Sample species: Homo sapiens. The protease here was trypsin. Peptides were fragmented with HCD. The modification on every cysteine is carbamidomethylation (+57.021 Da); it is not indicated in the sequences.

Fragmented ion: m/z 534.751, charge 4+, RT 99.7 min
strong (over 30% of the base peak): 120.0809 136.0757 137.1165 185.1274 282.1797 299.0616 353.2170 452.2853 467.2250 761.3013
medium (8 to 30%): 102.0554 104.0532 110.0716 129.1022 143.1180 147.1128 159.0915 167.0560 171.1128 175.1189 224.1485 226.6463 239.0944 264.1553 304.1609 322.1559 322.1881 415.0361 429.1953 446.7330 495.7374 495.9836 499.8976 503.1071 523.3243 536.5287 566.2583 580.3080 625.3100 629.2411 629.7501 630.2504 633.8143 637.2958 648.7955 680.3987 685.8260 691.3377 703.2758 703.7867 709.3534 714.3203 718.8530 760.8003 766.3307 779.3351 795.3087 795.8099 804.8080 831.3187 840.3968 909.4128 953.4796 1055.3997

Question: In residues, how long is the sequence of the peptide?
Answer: 17 residues long.

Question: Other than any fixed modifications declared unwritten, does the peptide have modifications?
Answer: No, there is none to report.

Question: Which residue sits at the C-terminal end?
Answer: That is arginine (R).

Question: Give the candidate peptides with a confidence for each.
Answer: LAHEDAECEKLMELYER
Confidence: firm, 99%

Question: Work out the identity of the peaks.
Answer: 175.1189 [y1], 304.1609 [y2], 467.2250 [y3], 580.3080 [y4], 709.3534 [y5], 840.3968 [y6], 953.4796 [y7], 685.8260 [y10++], 185.1274 [b2], 322.1881 [b3], 566.2583 [b5], 637.2958 [b6], 766.3307 [b7], 1055.3997 [b9], 648.7955 [b11++], 714.3203 [b12++], 691.3377 [y5-H2O], 102.0554 [imm E], 104.0532 [imm M], 110.0716 [imm H], 136.0757 [imm Y]

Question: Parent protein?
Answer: ATP-binding cassette sub-family F member 2 (ABCF2, Q9UG63), residues 179 to 195.

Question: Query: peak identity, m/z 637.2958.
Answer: m/z 637.2958 is due to b6, that is, the first 6 residues (LAHEDA), charge 1+.

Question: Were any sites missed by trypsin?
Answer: Yes; the enzyme missed 1, after K10.